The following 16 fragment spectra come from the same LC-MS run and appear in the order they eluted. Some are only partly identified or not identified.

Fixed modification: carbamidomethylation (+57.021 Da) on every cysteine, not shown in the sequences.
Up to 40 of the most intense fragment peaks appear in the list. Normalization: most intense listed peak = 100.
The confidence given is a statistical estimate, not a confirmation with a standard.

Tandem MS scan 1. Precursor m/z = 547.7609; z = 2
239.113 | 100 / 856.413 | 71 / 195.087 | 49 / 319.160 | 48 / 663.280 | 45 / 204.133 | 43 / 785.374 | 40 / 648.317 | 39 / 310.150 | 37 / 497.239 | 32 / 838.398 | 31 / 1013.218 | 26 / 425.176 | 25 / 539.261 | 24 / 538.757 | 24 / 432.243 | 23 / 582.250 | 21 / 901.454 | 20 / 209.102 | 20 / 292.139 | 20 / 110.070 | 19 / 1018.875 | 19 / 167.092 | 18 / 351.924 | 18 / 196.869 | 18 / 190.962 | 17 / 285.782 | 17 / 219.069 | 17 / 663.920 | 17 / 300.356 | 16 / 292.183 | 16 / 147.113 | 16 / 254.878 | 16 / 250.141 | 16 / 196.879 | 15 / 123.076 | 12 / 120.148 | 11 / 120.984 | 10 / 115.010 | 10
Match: THAHTDIN[Deamidated]GK 0.98
Chemical formula: C45H71N15O17 | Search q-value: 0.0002 | Neutral mass: 1093.507 Da
Fragment annotation:
m/z 110.070: imm H
m/z 147.113: y1
m/z 204.133: y2
m/z 209.102: int HA
m/z 239.113: b2
m/z 292.139: b3-H2O
m/z 310.150: b3
m/z 319.160: y3
m/z 425.176: int AHTD
m/z 432.243: y4
m/z 497.239: y9(2+)
m/z 538.757: precursor-H2O(2+)
m/z 539.261: precursor-H2O(2+)+i
m/z 648.317: y6
m/z 663.280: b6
m/z 785.374: y7
m/z 838.398: y8-H2O
m/z 856.413: y8

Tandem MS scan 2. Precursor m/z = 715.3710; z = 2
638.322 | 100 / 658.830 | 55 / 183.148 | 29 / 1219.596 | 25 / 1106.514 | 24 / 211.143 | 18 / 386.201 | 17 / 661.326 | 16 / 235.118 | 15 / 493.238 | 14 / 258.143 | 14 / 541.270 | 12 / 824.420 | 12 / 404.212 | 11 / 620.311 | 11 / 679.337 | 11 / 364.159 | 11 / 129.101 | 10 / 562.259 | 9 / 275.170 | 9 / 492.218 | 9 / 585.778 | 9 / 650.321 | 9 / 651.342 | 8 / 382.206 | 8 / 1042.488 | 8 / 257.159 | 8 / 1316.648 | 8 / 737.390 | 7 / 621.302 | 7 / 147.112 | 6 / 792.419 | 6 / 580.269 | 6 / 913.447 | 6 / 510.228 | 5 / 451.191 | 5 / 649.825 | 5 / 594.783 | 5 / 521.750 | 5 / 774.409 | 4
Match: IPLN[Ammonia-loss]GQSVPHEQK 0.60; or IPLNGQ[Ammonia-loss]SVPHEQK 0.10
Neutral mass: 1428.727 Da
Fragment annotation (top candidate):
m/z 129.101: y1-H2O
m/z 147.112: y1
m/z 183.148: a2
m/z 211.143: b2
m/z 235.118: int PH
m/z 257.159: y2-H2O
m/z 258.143: y2-NH3
m/z 275.170: y2
m/z 364.159: int PHE
m/z 386.201: y3-H2O
m/z 404.212: y3
m/z 492.218: int PHEQ
m/z 493.238: int PLN[Ammonia-loss]GQ
m/z 541.270: y4
m/z 580.269: int PLN[Ammonia-loss]GQS
m/z 620.311: y5-H2O
m/z 638.322: y5
m/z 649.825: y12-H2O(2+)
m/z 650.321: y12-NH3(2+)
m/z 658.830: y12(2+)
m/z 737.390: y6
m/z 774.409: b8-H2O
m/z 792.419: b8
m/z 824.420: y7
m/z 1106.514: y10
m/z 1219.596: y11
m/z 1316.648: y12

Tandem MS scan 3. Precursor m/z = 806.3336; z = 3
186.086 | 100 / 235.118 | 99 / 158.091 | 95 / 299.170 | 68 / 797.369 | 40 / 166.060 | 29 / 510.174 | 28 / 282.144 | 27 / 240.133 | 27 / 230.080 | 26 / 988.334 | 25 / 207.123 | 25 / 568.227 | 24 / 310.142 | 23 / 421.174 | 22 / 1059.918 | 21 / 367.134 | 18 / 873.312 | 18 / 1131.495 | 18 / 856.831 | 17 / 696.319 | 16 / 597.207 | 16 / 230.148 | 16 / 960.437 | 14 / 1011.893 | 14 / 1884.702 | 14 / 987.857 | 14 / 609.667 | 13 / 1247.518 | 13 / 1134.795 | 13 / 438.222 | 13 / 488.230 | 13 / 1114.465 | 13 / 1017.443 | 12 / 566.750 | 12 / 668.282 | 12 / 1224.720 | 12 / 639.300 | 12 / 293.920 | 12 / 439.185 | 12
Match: NAIPHCDSFEDNGYTKEEM[Dioxidation]K 0.90
Chemical formula: C100H149N27O39S2 | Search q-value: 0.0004 | Neutral mass: 2415.979 Da
Fragment annotation:
m/z 158.091: a2
m/z 186.086: b2
m/z 207.123: int PH-CO
m/z 230.148: int TK
m/z 235.118: int PH
m/z 282.144: b3-NH3
m/z 299.170: b3
m/z 310.142: y2
m/z 421.174: y3-H2O
m/z 439.185: y3
m/z 488.230: int TKEE
m/z 510.174: int PHCD
m/z 568.227: y4
m/z 597.207: int PHCDS
m/z 696.319: y5
m/z 797.369: y6
m/z 960.437: y7
m/z 1017.443: y8
m/z 1059.918: y17(2+)
m/z 1114.465: y9-NH3
m/z 1131.495: y9

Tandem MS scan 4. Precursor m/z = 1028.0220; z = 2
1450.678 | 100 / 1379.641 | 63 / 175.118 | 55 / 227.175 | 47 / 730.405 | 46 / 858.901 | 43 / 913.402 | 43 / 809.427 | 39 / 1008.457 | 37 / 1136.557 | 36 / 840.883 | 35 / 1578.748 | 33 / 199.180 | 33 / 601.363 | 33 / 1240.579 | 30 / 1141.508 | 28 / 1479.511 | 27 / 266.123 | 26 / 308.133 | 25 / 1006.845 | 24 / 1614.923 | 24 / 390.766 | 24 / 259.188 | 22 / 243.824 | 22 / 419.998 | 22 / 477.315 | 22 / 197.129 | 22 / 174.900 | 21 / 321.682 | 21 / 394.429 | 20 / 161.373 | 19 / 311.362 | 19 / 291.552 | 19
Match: ILIHQANEKM[Dioxidation]DEAIIER 0.85
Chemical formula: C87H147N25O30S | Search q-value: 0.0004 | Neutral mass: 2054.029 Da
Fragment annotation:
m/z 175.118: y1
m/z 199.180: a2
m/z 227.175: b2
m/z 266.123: int HQ
m/z 477.315: b4
m/z 601.363: y5
m/z 730.405: y6
m/z 1008.457: y8
m/z 1136.557: y9
m/z 1379.641: y11
m/z 1450.678: y12
m/z 1578.748: y13

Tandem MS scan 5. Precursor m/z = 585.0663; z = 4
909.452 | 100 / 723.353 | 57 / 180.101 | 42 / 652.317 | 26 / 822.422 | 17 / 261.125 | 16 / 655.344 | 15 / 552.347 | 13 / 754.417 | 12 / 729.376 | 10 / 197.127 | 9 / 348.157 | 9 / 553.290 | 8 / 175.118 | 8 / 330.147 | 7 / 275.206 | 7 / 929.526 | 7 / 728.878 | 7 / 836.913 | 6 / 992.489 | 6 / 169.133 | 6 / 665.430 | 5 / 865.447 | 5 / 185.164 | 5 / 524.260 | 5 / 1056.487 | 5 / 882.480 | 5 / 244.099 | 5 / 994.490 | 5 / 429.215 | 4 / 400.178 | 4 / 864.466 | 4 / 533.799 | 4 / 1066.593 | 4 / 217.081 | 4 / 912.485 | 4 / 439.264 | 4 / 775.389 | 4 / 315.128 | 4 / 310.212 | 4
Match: NKPVIISEFGGEALQGLHGDKK 0.90
Chemical formula: C104H169N29O32 | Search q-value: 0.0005 | Neutral mass: 2336.236 Da | Termini: one end was not made by the enzyme
Fragment annotation:
m/z 275.206: y2
m/z 439.264: b4
m/z 533.799: y10(2+)
m/z 552.347: b5
m/z 655.344: y13(2+)
m/z 665.430: b6
m/z 728.878: y14(2+)
m/z 729.376: y14(2+)+i
m/z 754.417: y7
m/z 836.913: y16(2+)
m/z 865.447: y8-NH3
m/z 882.480: y8
m/z 1066.593: y10

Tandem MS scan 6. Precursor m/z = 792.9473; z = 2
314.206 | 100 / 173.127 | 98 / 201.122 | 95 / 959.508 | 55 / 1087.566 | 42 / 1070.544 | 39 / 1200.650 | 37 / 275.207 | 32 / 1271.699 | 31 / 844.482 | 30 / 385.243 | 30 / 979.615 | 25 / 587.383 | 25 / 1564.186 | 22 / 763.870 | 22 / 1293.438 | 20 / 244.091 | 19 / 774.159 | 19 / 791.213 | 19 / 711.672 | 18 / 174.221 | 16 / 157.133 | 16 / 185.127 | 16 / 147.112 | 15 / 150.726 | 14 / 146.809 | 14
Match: SILALQDE[Methyl]NAQLKK 0.85
Chemical formula: C69H121N19O23 | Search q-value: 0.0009 | Neutral mass: 1583.880 Da
Fragment annotation:
m/z 147.112: y1
m/z 157.133: int LA-CO
m/z 173.127: a2
m/z 185.127: int LA
m/z 201.122: b2
m/z 244.091: int QD
m/z 275.207: y2
m/z 314.206: b3
m/z 385.243: b4
m/z 587.383: y5
m/z 844.482: y7
m/z 959.508: y8
m/z 1070.544: y9-NH3
m/z 1087.566: y9
m/z 1200.650: y10
m/z 1271.699: y11

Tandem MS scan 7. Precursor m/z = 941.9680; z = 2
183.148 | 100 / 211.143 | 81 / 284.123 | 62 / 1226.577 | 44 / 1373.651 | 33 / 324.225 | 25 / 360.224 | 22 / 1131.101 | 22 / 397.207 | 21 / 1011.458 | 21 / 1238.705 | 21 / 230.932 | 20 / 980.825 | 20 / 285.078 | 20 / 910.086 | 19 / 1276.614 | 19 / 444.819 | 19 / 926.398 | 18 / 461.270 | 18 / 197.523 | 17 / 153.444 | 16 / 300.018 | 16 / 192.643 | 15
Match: not identified
Neutral mass: 1881.921 Da

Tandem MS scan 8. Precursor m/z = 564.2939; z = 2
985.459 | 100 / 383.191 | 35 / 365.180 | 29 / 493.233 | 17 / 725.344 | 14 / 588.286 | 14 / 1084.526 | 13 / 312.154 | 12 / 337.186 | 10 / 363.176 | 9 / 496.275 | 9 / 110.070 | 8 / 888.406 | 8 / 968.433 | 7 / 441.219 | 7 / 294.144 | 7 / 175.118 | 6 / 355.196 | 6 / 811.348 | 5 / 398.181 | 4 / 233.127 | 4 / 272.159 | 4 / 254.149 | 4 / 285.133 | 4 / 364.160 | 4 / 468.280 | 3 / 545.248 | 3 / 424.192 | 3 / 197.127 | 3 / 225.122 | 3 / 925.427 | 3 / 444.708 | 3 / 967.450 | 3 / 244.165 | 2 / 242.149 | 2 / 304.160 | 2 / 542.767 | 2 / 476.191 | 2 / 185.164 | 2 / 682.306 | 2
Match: no confident match
Neutral mass: 1126.573 Da

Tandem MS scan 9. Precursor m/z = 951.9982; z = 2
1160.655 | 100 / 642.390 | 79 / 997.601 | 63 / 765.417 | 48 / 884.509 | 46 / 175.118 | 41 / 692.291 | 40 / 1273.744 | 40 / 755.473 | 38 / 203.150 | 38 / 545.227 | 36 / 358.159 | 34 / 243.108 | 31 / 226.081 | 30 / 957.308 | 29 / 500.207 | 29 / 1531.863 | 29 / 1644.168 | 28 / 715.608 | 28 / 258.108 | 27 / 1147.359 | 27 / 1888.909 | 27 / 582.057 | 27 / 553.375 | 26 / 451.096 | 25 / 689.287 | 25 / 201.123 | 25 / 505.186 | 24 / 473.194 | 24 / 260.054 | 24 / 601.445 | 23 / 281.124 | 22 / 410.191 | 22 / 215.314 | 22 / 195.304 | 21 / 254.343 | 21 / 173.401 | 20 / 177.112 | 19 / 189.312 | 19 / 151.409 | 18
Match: ENQEQLYLEIPKLER as its M+1 isotope 0.99
Chemical formula: C84H136N22O28 | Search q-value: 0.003 | Neutral mass: 1901.982 Da (M+1 peak)
Fragment annotation:
m/z 175.118: y1
m/z 226.081: b2-H2O
m/z 500.207: int NQEQ
m/z 642.390: y5
m/z 755.473: y6
m/z 884.509: y7
m/z 997.601: y8
m/z 1160.655: y9
m/z 1273.744: y10

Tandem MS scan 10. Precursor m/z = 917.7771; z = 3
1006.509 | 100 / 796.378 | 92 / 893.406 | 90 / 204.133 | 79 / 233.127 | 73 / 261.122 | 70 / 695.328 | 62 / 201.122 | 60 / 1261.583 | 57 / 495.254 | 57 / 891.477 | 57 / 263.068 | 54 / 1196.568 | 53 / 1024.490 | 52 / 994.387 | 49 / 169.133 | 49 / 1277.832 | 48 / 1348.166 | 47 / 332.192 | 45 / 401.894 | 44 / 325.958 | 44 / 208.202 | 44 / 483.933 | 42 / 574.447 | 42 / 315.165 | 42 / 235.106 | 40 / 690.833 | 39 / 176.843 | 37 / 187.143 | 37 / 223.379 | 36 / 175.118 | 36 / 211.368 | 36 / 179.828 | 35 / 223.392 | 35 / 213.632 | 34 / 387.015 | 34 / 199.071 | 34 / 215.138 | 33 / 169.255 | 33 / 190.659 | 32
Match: KLTGGSFTVDM[Oxidation]TSLTATDLTGE[Methyl]YQGK 0.40
Neutral mass: 2750.309 Da
Fragment annotation:
m/z 204.133: y2
m/z 315.165: y3-NH3
m/z 332.192: y3
m/z 495.254: y4
m/z 695.328: y6
m/z 796.378: y7
m/z 891.477: b9
m/z 1006.509: b10
m/z 1024.490: y9
m/z 1196.568: y11

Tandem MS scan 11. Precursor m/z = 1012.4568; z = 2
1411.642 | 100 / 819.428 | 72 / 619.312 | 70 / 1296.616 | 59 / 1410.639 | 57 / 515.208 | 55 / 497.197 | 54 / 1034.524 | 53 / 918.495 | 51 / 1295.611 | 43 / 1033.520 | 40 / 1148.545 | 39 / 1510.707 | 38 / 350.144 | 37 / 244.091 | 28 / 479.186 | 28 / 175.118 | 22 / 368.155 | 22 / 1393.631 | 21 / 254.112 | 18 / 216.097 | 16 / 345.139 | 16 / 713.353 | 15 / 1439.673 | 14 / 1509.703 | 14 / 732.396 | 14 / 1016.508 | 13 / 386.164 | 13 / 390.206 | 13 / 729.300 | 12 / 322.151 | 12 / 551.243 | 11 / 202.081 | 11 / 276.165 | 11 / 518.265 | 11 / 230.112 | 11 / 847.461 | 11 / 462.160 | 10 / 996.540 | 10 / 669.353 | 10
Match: [Acetyl]-AGTNEVDFDDVSITQNTR 0.80
Neutral mass: 2022.899 Da
Fragment annotation:
m/z 175.118: y1
m/z 216.097: int TN
m/z 230.112: int TQ
m/z 244.091: int NE
m/z 254.112: b3-H2O
m/z 276.165: y2
m/z 345.139: int TNE
m/z 368.155: b4-H2O
m/z 386.164: b4
m/z 390.206: y3
m/z 497.197: b5-H2O
m/z 515.208: b5
m/z 518.265: y4
m/z 619.312: y5
m/z 729.300: b7
m/z 732.396: y6
m/z 819.428: y7
m/z 918.495: y8
m/z 1033.520: y9
m/z 1148.545: y10
m/z 1295.611: y11
m/z 1296.616: y11+i
m/z 1410.639: y12
m/z 1509.703: y13

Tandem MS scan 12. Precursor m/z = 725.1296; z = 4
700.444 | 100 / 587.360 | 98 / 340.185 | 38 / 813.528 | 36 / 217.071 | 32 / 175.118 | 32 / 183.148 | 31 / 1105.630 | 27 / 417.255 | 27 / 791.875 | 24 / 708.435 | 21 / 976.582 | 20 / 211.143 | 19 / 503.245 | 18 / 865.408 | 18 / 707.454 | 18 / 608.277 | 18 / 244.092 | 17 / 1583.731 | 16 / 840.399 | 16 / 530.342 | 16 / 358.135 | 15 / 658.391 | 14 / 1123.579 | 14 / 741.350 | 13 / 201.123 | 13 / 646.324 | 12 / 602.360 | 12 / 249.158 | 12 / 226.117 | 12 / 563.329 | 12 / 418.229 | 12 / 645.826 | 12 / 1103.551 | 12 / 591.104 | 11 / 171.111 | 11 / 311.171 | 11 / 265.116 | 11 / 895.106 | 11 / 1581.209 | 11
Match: N[Deamidated]QNIHKEPTNLYEPIEYILGLGGKR 0.85; or NQ[Deamidated]NIHKEPTNLYEPIEYILGLGGKR 0.10
Chemical formula: C130H205N35O40 | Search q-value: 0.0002 | Neutral mass: 2896.489 Da
Fragment annotation (top candidate):
m/z 171.111: int LG
m/z 175.118: y1
m/z 183.148: int PI-CO
m/z 211.143: int PI
m/z 244.092: b2
m/z 340.185: int EPI
m/z 358.135: b3
m/z 417.255: y4
m/z 503.245: int LYEP
m/z 530.342: y5
m/z 587.360: y6
m/z 608.277: b5
m/z 645.826: b11(2+)
m/z 646.324: b11(2+)+i
m/z 658.391: y12(2+)
m/z 700.444: y7
m/z 791.875: b13(2+)
m/z 813.528: y8
m/z 840.399: b14(2+)
m/z 865.408: b7
m/z 976.582: y9
m/z 1105.630: y10

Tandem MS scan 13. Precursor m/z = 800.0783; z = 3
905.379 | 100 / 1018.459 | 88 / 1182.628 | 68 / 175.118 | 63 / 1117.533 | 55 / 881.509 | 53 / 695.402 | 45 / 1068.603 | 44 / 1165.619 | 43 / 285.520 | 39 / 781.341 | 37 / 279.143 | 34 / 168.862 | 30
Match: KMN[Deamidated]NVAMDIVVDSVSVATTFKK 0.45; or KMNN[Deamidated]VAMDIVVDSVSVATTFKK 0.40
Neutral mass: 2397.213 Da
Fragment annotation (top candidate):
m/z 695.402: y6
m/z 881.509: y8
m/z 905.379: b8
m/z 1018.459: b9
m/z 1117.533: b10
m/z 1165.619: y11-NH3
m/z 1182.628: y11

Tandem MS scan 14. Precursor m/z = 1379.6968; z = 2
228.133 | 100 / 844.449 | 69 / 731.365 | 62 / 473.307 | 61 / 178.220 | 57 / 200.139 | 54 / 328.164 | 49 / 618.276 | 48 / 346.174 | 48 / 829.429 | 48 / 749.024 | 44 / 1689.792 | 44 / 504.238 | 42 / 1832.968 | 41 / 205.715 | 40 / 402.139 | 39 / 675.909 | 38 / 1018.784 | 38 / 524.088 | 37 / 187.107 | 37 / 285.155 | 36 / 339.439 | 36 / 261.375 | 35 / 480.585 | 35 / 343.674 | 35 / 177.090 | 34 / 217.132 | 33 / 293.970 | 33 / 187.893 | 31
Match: IN[Deamidated]IPFTVGGGISSVEDVDILLNNGADK 0.35; or INIPFTVGGGISSVEDVDILLNNGADK as its M+1 isotope 0.20
Neutral mass: 2757.379 Da
Fragment annotation (top candidate):
m/z 504.238: y5
m/z 618.276: y6
m/z 731.365: y7
m/z 844.449: y8

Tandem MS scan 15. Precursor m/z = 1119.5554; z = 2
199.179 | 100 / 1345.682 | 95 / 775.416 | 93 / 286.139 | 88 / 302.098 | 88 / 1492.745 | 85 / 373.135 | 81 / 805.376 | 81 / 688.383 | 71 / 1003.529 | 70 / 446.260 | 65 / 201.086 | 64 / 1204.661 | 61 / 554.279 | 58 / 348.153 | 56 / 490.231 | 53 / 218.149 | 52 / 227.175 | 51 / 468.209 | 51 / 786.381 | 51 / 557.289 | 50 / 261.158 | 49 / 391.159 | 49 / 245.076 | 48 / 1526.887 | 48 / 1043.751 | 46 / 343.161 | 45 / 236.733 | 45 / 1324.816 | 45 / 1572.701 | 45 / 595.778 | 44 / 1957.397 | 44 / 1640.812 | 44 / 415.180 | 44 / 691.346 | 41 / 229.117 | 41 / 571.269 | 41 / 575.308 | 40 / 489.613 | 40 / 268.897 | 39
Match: ILGDEAFFGADVVESLEDLAK 0.90
Chemical formula: C101H156N22O35 | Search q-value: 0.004 | Neutral mass: 2237.096 Da | Termini: one end was not made by the enzyme
Fragment annotation:
m/z 199.179: a2
m/z 218.149: y2
m/z 227.175: b2
m/z 286.139: int LGD
m/z 302.098: int GDE
m/z 343.161: int GADV
m/z 348.153: int EAF
m/z 373.135: int GDEA
m/z 391.159: int FGAD
m/z 415.180: int LGDE
m/z 446.260: y4
m/z 557.289: y5-H2O
m/z 575.308: y5
m/z 688.383: y6
m/z 775.416: y7
m/z 1003.529: y9
m/z 1345.682: y13
m/z 1492.745: y14

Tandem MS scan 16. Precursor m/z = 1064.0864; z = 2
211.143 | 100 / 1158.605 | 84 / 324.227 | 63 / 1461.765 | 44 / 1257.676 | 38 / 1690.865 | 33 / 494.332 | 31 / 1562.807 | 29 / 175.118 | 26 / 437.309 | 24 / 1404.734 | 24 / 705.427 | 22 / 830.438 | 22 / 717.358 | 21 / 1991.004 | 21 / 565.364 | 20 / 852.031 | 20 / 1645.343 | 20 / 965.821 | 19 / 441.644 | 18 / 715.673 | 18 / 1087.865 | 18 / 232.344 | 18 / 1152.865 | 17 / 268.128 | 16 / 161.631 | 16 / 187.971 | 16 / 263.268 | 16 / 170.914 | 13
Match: [Delta:H(2)C(2)]-IAIIGATGFVGSAILNELADR 0.85
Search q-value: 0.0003 | Neutral mass: 2126.158 Da
Fragment annotation:
m/z 175.118: y1
m/z 211.143: b2
m/z 324.227: b3
m/z 437.309: b4
m/z 494.332: b5
m/z 565.364: b6
m/z 705.427: b8-H2O
m/z 717.358: y6
m/z 830.438: y7
m/z 1158.605: y11
m/z 1257.676: y12
m/z 1404.734: y13
m/z 1461.765: y14
m/z 1562.807: y15
m/z 1690.865: y17

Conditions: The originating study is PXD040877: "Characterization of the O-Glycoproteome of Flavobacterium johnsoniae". The sample under study is from Flavobacterium johnsoniae UW101. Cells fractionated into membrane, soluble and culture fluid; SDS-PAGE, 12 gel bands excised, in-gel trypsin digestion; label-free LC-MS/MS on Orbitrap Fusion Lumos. Experimental condition: strain: UW101; material: soluble fraction; extract: SDS-PAGE gel bands, trypsin digest. Proteins were subjected to digestion with trypsin. The measurements were made on Orbitrap Fusion Lumos.